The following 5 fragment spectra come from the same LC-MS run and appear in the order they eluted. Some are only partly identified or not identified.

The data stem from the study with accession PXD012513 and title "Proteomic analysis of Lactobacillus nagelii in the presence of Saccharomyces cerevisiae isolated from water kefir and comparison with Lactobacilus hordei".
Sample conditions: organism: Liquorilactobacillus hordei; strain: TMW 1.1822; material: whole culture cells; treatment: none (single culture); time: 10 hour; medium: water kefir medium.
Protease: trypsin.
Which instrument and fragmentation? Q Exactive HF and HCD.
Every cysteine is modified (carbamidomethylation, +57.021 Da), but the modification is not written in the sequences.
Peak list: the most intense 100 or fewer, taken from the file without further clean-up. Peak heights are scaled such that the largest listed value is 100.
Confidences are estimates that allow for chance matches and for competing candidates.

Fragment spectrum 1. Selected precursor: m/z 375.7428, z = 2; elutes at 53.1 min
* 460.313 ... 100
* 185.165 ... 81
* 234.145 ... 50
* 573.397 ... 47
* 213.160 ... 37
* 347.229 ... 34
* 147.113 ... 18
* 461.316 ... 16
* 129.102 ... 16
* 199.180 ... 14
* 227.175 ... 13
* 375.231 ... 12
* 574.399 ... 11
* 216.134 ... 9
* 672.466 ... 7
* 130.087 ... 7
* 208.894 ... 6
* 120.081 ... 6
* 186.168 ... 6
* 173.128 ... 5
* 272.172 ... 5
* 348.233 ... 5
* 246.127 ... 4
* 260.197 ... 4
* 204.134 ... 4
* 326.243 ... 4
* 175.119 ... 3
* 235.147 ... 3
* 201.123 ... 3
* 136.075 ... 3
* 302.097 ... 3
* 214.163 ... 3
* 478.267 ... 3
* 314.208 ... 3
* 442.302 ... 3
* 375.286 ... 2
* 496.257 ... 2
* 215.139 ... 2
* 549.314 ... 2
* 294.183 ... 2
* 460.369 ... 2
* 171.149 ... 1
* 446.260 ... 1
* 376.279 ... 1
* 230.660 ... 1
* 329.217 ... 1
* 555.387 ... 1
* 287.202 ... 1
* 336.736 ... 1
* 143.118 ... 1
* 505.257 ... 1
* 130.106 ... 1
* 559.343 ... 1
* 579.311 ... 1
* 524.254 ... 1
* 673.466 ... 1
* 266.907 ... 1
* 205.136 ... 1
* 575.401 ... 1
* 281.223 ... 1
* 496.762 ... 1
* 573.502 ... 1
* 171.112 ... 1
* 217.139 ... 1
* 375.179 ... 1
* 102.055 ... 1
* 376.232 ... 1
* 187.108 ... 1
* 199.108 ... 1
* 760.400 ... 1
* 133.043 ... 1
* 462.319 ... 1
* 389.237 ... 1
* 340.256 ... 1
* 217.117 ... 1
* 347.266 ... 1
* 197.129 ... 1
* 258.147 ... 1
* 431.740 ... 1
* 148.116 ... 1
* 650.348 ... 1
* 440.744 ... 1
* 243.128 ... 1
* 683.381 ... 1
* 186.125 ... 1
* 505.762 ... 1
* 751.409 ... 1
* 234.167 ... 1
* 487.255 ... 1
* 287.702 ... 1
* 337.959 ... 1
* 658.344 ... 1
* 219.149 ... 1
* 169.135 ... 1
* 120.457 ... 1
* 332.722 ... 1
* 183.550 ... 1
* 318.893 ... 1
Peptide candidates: unassigned
Precursor neutral mass: 749.471 Da

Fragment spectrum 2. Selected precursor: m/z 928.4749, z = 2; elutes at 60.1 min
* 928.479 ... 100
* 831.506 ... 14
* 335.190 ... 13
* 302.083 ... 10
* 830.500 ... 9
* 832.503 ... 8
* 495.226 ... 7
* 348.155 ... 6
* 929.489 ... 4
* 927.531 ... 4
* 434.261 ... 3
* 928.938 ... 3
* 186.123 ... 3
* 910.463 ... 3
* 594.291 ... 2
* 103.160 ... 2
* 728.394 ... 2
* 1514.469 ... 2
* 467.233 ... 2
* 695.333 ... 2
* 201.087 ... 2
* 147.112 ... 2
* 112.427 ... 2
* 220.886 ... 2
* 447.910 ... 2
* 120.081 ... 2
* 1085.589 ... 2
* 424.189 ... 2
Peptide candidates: no reliable match
Precursor neutral mass: 1854.935 Da

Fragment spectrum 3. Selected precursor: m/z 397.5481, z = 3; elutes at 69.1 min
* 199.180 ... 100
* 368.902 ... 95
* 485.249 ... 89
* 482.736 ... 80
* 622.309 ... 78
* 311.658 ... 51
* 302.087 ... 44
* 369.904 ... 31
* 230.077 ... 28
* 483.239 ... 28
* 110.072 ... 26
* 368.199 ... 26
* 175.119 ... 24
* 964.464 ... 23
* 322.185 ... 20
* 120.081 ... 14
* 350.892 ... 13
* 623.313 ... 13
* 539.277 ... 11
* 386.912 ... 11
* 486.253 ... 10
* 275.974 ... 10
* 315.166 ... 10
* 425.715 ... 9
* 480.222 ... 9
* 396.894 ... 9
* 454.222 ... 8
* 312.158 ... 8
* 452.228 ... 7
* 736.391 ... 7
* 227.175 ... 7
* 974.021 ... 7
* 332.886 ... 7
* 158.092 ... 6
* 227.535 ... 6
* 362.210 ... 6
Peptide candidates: no confident match
Precursor neutral mass: 1189.622 Da

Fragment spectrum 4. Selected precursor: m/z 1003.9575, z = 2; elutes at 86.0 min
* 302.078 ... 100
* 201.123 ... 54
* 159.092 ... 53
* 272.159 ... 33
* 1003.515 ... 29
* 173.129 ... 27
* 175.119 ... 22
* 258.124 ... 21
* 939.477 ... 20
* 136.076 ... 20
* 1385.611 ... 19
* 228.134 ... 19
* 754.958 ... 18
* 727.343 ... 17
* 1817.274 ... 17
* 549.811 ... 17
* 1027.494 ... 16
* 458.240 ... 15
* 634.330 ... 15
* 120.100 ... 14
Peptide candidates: no reliable match
Precursor neutral mass: 2005.900 Da

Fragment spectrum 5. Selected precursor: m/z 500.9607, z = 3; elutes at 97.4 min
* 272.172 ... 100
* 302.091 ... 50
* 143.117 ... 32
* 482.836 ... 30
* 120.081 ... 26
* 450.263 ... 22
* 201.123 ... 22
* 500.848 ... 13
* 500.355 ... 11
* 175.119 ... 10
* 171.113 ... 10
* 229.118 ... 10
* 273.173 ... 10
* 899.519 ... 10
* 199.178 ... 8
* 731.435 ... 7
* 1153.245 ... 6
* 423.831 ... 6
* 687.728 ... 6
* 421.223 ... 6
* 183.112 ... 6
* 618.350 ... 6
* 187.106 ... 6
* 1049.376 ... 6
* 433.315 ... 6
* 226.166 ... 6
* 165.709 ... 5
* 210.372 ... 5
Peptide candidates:
1) VELLFPALDDKIK: very likely, 85%
Theoretical neutral mass: 1499.8599 Da | Backbone bonds with an ion: 4 of 12 | Precursor neutral mass: 1499.860 Da
Matched peaks:
120.081 imm(F)
450.263 y8++
201.123 a2
229.118 b2
899.519 y8
731.435 y6
618.350 y5